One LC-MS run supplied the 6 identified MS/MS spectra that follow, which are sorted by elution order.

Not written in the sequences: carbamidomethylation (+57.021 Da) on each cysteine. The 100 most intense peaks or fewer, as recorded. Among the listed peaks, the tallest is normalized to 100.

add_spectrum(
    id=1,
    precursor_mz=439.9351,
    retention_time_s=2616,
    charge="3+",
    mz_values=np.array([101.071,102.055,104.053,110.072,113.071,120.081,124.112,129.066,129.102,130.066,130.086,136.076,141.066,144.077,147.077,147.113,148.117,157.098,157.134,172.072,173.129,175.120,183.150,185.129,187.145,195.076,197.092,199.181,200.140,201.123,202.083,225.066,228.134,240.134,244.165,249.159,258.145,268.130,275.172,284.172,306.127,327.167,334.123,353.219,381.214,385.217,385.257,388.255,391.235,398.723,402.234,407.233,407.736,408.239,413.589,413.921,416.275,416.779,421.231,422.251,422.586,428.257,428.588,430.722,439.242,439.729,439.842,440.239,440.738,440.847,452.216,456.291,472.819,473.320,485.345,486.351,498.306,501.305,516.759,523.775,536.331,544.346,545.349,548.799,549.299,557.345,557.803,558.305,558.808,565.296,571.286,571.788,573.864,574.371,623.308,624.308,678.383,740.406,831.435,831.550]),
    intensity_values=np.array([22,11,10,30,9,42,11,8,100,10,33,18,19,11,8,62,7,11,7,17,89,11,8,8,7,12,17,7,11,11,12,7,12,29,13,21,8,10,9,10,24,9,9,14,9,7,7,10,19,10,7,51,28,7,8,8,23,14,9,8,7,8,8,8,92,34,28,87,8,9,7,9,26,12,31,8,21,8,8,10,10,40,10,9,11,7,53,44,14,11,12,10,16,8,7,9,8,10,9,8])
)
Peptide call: [+43.0058]-QTTLAFKPIKK
Reliability: very high, 99%
Assigned peaks:
| m/z | ion |
|---|---|
| 101.071 | Q immonium |
| 120.081 | F immonium |
| 129.102 | y1-18 |
| 130.086 | y1-17 |
| 144.077 | a1 |
| 147.113 | y1 |
| 148.117 | y1 13C |
| 172.072 | b1 |
| 416.275 | y7(2+) |
| 416.779 | y7(2+) 13C |
| 472.819 | y8(2+) |
| 473.320 | y8(2+) 13C |
| 485.345 | y4 |
| 486.351 | y4 13C |
| 573.864 | y10(2+) |
| 574.371 | y10(2+) 13C |
| 831.550 | y7 |

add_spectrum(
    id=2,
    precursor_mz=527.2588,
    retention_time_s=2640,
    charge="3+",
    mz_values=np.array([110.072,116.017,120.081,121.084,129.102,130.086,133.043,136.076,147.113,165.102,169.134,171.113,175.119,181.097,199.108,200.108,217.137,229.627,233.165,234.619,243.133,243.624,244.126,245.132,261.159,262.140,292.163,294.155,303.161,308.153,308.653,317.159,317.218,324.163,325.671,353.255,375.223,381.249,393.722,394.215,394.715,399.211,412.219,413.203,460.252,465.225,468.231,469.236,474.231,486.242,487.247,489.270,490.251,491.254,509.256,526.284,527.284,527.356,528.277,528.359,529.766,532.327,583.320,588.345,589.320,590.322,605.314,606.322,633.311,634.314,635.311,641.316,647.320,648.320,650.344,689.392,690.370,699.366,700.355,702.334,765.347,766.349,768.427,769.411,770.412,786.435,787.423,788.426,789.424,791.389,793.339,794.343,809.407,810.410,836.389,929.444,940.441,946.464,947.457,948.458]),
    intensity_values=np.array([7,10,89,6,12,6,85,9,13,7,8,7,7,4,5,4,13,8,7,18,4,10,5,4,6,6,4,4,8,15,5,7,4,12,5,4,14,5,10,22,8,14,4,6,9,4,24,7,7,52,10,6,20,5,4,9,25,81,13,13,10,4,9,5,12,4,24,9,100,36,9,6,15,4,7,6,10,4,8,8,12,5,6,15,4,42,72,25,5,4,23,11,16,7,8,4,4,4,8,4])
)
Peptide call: RNQSFCPTVN[+0.9840]LDK
Reliability: very high, 99%
Assigned peaks:
| m/z | ion |
|---|---|
| 120.081 | F immonium |
| 121.084 | F immonium 13C |
| 129.102 | y1-18 |
| 130.086 | y1-17 |
| 133.043 | C(cam) immonium |
| 147.113 | y1 |
| 171.113 | int(PT-28) |
| 181.097 | int(PT-18) |
| 199.108 | int(PT) |
| 200.108 | b3(2+) |
| 234.619 | b4-18(2+) |
| 243.624 | b4(2+) |
| 244.126 | b4(2+) 13C |
| 262.140 | y2 |
| 308.153 | b5-18(2+) |
| 308.653 | b5-18(2+) 13C |
| 317.159 | b5(2+) |
| 375.223 | y3 |
| 394.215 | y7(2+) |
| 394.715 | y7(2+) 13C |
| 399.211 | b3 |
| 413.203 | int(PTVN[+0.9840]) |
| 465.225 | y8-18(2+) |
| 468.231 | b4-18 |
| 469.236 | b4-18 13C |
| 474.231 | y8(2+) |
| 486.242 | b4 |
| 487.247 | b4 13C |
| 490.251 | y4 |
| 491.254 | y4 13C |
| 526.284 | int(PTVN[+0.9840]L) |
| 589.320 | y5 |
| 590.322 | y5 13C |
| 605.314 | a5 |
| 606.322 | a5 13C |
| 633.311 | b5 |
| 634.314 | b5 13C |
| 641.316 | int(PTVN[+0.9840]LD) |
| 690.370 | y6 |
| 765.347 | a6 |
| 766.349 | a6 13C |
| 769.411 | y7-18 |
| 770.412 | y7-18 13C |
| 787.423 | y7 |
| 788.426 | y7 13C |
| 789.424 | y7 13C2 |
| 793.339 | b6 |
| 794.343 | b6 13C |
| 929.444 | y8-18 |
| 947.457 | y8 |
| 948.458 | y8 13C |

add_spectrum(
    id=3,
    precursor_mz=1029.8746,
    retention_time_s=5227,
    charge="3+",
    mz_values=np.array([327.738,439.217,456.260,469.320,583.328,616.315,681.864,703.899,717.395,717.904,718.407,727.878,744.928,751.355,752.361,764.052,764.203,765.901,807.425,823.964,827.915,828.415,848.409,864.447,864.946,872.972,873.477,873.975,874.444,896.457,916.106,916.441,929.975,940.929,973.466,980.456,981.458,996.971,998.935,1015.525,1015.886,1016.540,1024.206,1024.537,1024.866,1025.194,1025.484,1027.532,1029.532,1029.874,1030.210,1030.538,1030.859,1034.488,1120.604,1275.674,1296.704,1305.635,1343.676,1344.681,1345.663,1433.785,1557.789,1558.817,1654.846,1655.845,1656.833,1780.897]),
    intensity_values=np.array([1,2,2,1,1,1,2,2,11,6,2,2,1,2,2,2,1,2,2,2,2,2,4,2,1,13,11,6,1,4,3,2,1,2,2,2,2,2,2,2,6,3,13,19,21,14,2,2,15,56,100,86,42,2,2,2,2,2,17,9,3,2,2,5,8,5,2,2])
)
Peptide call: [+43.0058]-RKPDGTTTLGLLHPVDPIVGEPGYCPVR
Reliability: high, 90%
Assigned peaks:
| m/z | ion |
|---|---|
| 583.328 | b11-18(2+) |
| 717.395 | b13(2+) |
| 751.355 | y6 |
| 827.915 | y15(2+) |
| 828.415 | y15(2+) 13C |
| 848.409 | y7 |
| 864.447 | b16-17(2+) |
| 864.946 | b16-17(2+) 13C |
| 872.972 | b16(2+) |
| 873.477 | b16(2+) 13C |
| 873.975 | b16(2+) 13C2 |
| 896.457 | y16(2+) |
| 1024.206 | p-17(3+) |
| 1024.537 | p-17(3+) 13C |
| 1024.866 | p-17(3+) 13C2 |
| 1025.194 | p-17(3+) 13C3 |
| 1029.874 | p(3+) |
| 1030.210 | p(3+) 13C |
| 1030.538 | p(3+) 13C2 |
| 1120.604 | b21(2+) |
| 1343.676 | y12 |
| 1344.681 | y12 13C |
| 1433.785 | b13 |
| 1557.789 | y14 |
| 1654.846 | y15 |
| 1655.845 | y15 13C |

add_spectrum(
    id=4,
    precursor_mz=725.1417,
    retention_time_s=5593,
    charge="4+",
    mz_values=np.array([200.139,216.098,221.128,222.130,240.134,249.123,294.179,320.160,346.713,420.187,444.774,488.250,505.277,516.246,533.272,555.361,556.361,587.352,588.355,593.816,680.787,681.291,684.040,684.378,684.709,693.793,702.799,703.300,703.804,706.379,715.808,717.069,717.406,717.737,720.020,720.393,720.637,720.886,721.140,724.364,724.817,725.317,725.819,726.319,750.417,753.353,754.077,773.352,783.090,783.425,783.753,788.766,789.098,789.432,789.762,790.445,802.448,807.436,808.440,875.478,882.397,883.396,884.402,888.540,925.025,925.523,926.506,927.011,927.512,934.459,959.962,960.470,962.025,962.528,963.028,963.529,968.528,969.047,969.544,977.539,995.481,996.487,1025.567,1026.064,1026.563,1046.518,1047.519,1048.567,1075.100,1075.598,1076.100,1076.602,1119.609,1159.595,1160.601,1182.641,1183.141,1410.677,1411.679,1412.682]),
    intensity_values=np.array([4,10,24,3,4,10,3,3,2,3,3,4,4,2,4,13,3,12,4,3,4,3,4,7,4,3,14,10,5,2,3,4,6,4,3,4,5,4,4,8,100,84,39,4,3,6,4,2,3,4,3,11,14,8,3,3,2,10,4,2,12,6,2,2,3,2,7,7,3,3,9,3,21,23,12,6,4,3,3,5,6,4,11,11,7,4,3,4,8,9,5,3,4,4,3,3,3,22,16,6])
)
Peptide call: FGTNISQVNSFVNLRETTPVHPLLGR selected as M+1
Reliability: high, 90%
Assigned peaks:
| m/z | ion |
|---|---|
| 346.713 | y6(2+) |
| 420.187 | b4 |
| 444.774 | y8(2+) |
| 505.277 | a5 |
| 516.246 | b5-17 |
| 533.272 | b5 |
| 555.361 | y5 |
| 556.361 | y5 13C |
| 684.040 | y18(3+) |
| 684.378 | y18(3+) 13C |
| 684.709 | y18(3+) 13C2 |
| 717.069 | y19(3+) |
| 717.406 | y19(3+) 13C |
| 717.737 | y19(3+) 13C2 |
| 720.393 | p-18(4+) |
| 720.637 | p-17(4+) |
| 720.886 | p-17(4+) 13C |
| 721.140 | p-17(4+) 13C2 |
| 788.766 | y21(3+) |
| 789.098 | y21(3+) 13C |
| 789.432 | y21(3+) 13C2 |
| 789.762 | y21(3+) 13C3 |
| 888.540 | y8 |
| 925.025 | y16(2+) |
| 925.523 | y16(2+) 13C |
| 968.528 | y17(2+) |
| 1025.567 | y18(2+) |
| 1026.064 | y18(2+) 13C |
| 1026.563 | y18(2+) 13C2 |
| 1075.100 | y19(2+) |
| 1075.598 | y19(2+) 13C |
| 1076.100 | y19(2+) 13C2 |
| 1076.602 | y19(2+) 13C3 |
| 1182.641 | y21(2+) |
| 1183.141 | y21(2+) 13C |

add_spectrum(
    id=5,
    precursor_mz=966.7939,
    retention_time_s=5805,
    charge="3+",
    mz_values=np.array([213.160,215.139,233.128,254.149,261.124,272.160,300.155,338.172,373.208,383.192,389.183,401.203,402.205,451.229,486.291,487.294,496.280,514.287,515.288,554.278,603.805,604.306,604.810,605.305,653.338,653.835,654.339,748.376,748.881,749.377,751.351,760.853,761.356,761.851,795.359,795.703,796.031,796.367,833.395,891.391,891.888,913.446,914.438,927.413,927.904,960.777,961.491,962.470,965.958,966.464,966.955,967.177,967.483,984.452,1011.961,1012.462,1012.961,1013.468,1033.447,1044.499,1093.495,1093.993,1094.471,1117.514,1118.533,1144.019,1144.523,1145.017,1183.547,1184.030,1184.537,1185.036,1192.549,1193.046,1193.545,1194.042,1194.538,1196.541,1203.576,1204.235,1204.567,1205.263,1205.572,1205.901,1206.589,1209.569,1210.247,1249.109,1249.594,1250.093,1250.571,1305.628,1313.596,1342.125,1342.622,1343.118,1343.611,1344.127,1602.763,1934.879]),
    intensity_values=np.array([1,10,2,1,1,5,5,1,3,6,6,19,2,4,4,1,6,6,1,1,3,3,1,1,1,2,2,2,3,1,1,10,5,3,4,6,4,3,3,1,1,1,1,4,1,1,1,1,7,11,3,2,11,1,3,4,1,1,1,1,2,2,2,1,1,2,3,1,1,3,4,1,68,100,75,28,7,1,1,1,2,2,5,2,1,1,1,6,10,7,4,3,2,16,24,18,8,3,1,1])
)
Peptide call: TLGEIPTYGLAGNREEQEELMDFER selected as M+1
Reliability: high, 90%
Assigned peaks:
| m/z | ion |
|---|---|
| 215.139 | b2 |
| 254.149 | b3-18 |
| 272.160 | b3 |
| 300.155 | int(LGE) |
| 373.208 | a4 |
| 383.192 | b4-18 |
| 401.203 | b4 |
| 402.205 | b4 13C |
| 451.229 | y3 |
| 486.291 | a5 |
| 487.294 | a5 13C |
| 496.280 | b5-18 |
| 514.287 | b5 |
| 515.288 | b5 13C |
| 891.391 | y14(2+) |
| 891.888 | y14(2+) 13C |
| 960.777 | p-17(3+) |
| 966.464 | p(3+) |
| 1011.961 | y17(2+) |
| 1012.462 | y17(2+) 13C |
| 1012.961 | y17(2+) 13C2 |
| 1013.468 | y17(2+) 13C3 |
| 1044.499 | b19(2+) |
| 1093.495 | y18(2+) |
| 1093.993 | y18(2+) 13C |
| 1144.019 | y19(2+) |
| 1144.523 | y19(2+) 13C |
| 1145.017 | y19(2+) 13C2 |
| 1183.547 | y20-18(2+) |
| 1184.030 | y20-17(2+) |
| 1184.537 | y20-17(2+) 13C |
| 1185.036 | y20-17(2+) 13C2 |
| 1192.549 | y20(2+) |
| 1193.046 | y20(2+) 13C |
| 1193.545 | y20(2+) 13C2 |
| 1194.042 | y20(2+) 13C3 |
| 1313.596 | y22(2+) |
| 1342.125 | y23(2+) |
| 1342.622 | y23(2+) 13C |
| 1343.118 | y23(2+) 13C2 |
| 1343.611 | y23(2+) 13C3 |

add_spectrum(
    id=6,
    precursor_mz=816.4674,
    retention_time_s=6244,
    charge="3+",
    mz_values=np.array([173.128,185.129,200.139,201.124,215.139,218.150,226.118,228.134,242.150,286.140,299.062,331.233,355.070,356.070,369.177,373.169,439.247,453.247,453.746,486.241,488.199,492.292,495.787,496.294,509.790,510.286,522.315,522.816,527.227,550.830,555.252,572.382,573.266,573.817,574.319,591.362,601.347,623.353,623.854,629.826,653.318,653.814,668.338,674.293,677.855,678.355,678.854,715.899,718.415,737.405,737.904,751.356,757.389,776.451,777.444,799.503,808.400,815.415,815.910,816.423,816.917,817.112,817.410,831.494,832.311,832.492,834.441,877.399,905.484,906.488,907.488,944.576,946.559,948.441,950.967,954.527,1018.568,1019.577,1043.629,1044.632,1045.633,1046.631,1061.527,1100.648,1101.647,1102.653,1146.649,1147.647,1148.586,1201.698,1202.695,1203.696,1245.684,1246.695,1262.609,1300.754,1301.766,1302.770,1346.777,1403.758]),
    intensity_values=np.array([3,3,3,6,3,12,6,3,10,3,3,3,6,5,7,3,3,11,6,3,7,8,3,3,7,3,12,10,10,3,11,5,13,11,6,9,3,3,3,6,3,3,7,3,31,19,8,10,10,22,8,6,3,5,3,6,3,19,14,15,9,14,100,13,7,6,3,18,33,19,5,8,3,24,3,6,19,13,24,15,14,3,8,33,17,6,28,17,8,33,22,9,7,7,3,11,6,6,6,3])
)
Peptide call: AIVHAVGQELQVTGPFNLQLIAK selected as M+1
Reliability: high, 90%
Assigned peaks:
| m/z | ion |
|---|---|
| 185.129 | b2 |
| 200.139 | y2-18 |
| 201.124 | y2-17 |
| 218.150 | y2 |
| 228.134 | int(QV) |
| 242.150 | int(LQ) |
| 331.233 | y3 |
| 453.247 | b9(2+) |
| 453.746 | b9(2+) 13C |
| 492.292 | b5 |
| 509.790 | b10(2+) |
| 522.315 | y9(2+) |
| 522.816 | y9(2+) 13C |
| 550.830 | y10(2+) |
| 572.382 | y5 |
| 573.817 | b11(2+) |
| 574.319 | b11(2+) 13C |
| 591.362 | b6 |
| 601.347 | y11(2+) |
| 623.353 | b12(2+) |
| 623.854 | b12(2+) 13C |
| 776.451 | b8 |
| 799.503 | y7 |
| 905.484 | b9 |
| 906.488 | b9 13C |
| 907.488 | b9 13C2 |
| 946.559 | y8 |
| 1018.568 | b10 |
| 1019.577 | b10 13C |
| 1043.629 | y9 |
| 1044.632 | y9 13C |
| 1045.633 | y9 13C2 |
| 1046.631 | y9 13C3 |
| 1100.648 | y10 |
| 1101.647 | y10 13C |
| 1102.653 | y10 13C2 |
| 1146.649 | b11 |
| 1147.647 | b11 13C |
| 1201.698 | y11 |
| 1202.695 | y11 13C |
| 1203.696 | y11 13C2 |
| 1245.684 | b12 |
| 1246.695 | b12 13C |
| 1300.754 | y12 |
| 1301.766 | y12 13C |
| 1302.770 | y12 13C2 |
| 1403.758 | b14 |

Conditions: Biological source: Homo sapiens. Experimental condition: strain: U2OS; treatment: untreated; time: 0 h; extract: His10-SUMO-2 conjugate purification (denaturing). The enzyme used for digestion was trypsin. Fragmentation: HCD.